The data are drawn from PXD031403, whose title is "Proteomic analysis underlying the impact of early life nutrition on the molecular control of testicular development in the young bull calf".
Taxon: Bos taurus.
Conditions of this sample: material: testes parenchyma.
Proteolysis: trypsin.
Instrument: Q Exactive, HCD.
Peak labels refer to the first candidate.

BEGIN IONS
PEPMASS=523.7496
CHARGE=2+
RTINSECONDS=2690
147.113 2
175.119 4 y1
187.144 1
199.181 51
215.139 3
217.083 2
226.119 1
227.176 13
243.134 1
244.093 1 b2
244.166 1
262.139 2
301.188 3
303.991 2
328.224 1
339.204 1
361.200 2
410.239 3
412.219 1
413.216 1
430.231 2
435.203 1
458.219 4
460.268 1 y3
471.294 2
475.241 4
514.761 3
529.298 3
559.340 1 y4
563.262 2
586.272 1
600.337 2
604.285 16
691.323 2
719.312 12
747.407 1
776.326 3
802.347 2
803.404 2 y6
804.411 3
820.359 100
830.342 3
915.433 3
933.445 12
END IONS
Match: DQDEVWVR
Chance of being right: 0.90
Other possibilities: -
Modified residues: none
Bond coverage: 4 of 7
Measured neutral mass: 1045.485 Da
Residues whose order the peaks leave open: D1-Q2, D3-E4, W6-V7